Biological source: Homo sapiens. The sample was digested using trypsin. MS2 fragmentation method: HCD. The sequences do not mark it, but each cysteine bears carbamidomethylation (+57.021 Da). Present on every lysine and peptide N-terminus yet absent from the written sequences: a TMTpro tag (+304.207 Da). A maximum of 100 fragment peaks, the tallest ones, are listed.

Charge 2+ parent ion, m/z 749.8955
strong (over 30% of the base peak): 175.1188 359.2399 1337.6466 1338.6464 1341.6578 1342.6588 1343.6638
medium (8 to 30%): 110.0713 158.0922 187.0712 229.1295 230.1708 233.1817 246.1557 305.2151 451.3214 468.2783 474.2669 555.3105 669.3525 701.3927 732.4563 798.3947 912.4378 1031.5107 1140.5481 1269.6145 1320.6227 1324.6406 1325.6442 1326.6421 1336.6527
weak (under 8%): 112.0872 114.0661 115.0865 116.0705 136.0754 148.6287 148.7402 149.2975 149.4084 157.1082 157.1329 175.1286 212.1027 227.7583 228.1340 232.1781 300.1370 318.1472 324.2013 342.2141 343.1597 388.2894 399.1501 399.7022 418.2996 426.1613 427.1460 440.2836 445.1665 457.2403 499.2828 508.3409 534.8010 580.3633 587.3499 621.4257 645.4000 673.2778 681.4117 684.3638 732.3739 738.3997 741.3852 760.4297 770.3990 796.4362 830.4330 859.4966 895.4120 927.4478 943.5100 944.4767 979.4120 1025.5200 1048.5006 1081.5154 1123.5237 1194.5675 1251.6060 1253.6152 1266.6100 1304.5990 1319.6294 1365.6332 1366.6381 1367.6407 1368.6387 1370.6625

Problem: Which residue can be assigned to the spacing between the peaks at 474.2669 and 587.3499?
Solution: A difference of 113.0830 is observed; it matches leucine or isoleucine (L/I), residue mass 113.0841.

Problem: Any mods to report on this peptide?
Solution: No modification to report.

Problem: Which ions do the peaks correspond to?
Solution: 175.1188 is y1 +R, 246.1557 is y2 +A, 359.2399 is y3 +L, 474.2669 is y4 +D, 587.3499 is y5 +L, 701.3927 is y6 +N, 830.4330 is y7 +E, 944.4767 is y8 +N, 1031.5107 is y9 +S, 468.2783 is b1 +Y, 555.3105 is b2 +S, 669.3525 is b3 +N, 798.3947 is b4 +E, 912.4378 is b5 +N, 1025.5200 is b6 +L, 1140.5481 is b7 +D, 157.1082 is y1-H2O, 158.0922 is y1-NH3, 229.1295 is y2-NH3, 342.2141 is y3-NH3, 457.2403 is y4-NH3, 684.3638 is y6-NH3, 927.4478 is y8-NH3, 895.4120 is b5-NH3, 1123.5237 is b7-NH3, 440.2836 is a1, 770.3990 is a4, 741.3852 is parent-NH3(2+), 343.1597 is int NLD, 445.1665 is int SNEN, 112.0872 is R-NH3 immonium, 136.0754 is Y immonium, 305.2151 is intact tag

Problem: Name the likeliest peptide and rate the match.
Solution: YSNENLDLAR 99%

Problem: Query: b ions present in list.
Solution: b1, b2, b3, b4, b5, b6 and b7.

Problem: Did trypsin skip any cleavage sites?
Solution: None were missed.